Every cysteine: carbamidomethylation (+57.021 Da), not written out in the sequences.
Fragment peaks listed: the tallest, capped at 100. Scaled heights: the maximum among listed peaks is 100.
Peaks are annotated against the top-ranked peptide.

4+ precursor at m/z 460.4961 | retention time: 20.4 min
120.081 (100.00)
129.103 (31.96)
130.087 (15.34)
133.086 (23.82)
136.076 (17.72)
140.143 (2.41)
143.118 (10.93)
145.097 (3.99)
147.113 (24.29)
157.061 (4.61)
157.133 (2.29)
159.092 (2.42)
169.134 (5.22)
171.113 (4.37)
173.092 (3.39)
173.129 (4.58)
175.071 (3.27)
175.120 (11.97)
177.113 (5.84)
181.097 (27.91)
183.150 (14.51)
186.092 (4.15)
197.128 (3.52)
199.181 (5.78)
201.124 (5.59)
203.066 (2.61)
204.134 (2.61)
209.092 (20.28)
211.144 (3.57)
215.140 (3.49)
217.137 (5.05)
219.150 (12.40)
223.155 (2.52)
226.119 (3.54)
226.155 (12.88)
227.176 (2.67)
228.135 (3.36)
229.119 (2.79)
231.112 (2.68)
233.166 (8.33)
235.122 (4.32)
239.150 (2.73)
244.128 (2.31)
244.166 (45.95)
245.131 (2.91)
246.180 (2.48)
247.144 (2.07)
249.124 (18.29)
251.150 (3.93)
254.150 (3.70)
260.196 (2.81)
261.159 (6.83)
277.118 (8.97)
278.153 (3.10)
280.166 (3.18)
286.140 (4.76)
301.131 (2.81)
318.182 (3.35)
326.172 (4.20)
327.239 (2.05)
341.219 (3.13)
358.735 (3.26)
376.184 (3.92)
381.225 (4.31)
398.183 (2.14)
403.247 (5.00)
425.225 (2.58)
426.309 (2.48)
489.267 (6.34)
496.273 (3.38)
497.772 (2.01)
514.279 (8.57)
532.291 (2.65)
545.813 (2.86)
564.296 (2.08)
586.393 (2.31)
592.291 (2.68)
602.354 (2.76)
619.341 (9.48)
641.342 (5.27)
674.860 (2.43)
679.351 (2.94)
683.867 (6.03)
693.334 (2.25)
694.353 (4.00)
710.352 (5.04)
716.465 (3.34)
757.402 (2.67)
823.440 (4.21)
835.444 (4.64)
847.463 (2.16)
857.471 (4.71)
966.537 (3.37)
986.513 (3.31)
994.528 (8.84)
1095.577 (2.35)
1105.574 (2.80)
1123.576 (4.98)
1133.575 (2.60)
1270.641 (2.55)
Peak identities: 147.11 is y1 +K, 244.17 is y2 +P, 381.23 is y3 +H, 641.34 is y5 +PY, 835.44 is y7 +PP, 496.27 is y8^2 +R, 545.81 is y9^2 +V, 619.34 is y10^2 +F, 683.87 is y11^2 +E, 757.40 is y12^2 +F, 326.17 is b3 +EPV, 129.10 is y1-H2O, 130.09 is y1-NH3, 226.16 is y2-H2O, 674.86 is y11-H2O^2, 209.09 is b2-H2O, 986.51 is b8-H2O, 398.18 is internal PYH, 403.25 is internal FVR, 532.29 is internal EFVR, 592.29 is internal PPPYH, 120.08 is imm(F), 136.08 is imm(Y)
Assignment: EPVFEFVRPPPYHPK
Estimated confidence: high, 99%
PTMs: none
Formula: C90H127N21O21
Calculated monoisotopic mass: 1837.9515 Da
Explained intensity: 46%
Backbone bonds with an ion: 10 of 14
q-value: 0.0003
Organism: Homo sapiens
Observed mass: 1837.955 Da
Order taken from the database: E1-V3, P11-Y12

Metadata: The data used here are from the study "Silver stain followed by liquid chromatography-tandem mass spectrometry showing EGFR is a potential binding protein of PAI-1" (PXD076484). This sample is of Homo sapiens origin. Sample details: strain: Panc-1; material: pancreatic ductal adenocarcinoma cells; treatment: pull-down with bait Flag-PAI-1; extract: anti-Flag immunoprecipitate. The proteins had been digested by trypsin. The peptide ions were fragmented by HCD; the mass spectrometer was Q Exactive Plus.